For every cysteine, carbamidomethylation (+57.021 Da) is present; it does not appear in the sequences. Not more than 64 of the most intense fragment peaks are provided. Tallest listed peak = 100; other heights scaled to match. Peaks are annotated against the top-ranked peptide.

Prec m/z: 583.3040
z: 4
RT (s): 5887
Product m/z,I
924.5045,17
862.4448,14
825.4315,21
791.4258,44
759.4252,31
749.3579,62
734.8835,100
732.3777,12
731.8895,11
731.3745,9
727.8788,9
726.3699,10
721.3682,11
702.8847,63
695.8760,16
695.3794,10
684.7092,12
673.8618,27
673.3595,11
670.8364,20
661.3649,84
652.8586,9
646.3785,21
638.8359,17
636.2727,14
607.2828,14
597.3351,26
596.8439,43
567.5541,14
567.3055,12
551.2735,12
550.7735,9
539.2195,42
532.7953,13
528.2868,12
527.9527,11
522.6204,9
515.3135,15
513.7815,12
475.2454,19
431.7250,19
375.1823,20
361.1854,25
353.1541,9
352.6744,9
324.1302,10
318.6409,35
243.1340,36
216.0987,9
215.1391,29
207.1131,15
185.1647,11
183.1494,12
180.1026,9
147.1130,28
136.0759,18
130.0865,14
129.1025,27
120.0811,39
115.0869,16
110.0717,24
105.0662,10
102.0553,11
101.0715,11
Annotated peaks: y1 +K 147.1130, y8^2 515.3135, y9^2 +Y 596.8439, y10^2 +E 661.3649, y11^2 +M[+15.9949] 734.8835, y12^2 +L 791.4258, y12^3 527.9527, b2 +SQ 216.0987, b3 +H 353.1541, b5 +GE 539.2195, b6 +P 636.2727, b6^2 318.6409, b7 +L 749.3579, b7^2 375.1823, b8 +L 862.4448, b8^2 431.7250, y1-18 129.1025, y1-17 130.0865, y10-17^2 652.8586, y11-64^2 702.8847, y11-17^2 726.3699, y12-64^2 759.4252, a7 721.3682, prec-64^4 567.3055, int. EL-28 215.1391, int. EL 243.1340, int. HGE 324.1302, imm. Q 101.0715, imm. E 102.0553, imm. H 110.0717, imm. Y 136.0759, y12^3 isotope 528.2868, prec-64^4 isotope 567.5541
Top hit: SQHGEPLLM[+15.9949]EYSRQELLRK, very strong
Mods: oxidation on M9 | Cleavages seen: 10 of 18 | Source protein: Galactose-1-phosphate uridylyltransferase (GALT, P07902) | Organism: Homo sapiens

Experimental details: Sample source (organism): Homo sapiens. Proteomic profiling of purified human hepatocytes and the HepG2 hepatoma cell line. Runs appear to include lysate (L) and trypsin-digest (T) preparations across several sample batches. Sample details: method: Q Exactive, LC-MS/MS. The peptides come from proteins digested with trypsin. Acquired with HCD fragmentation.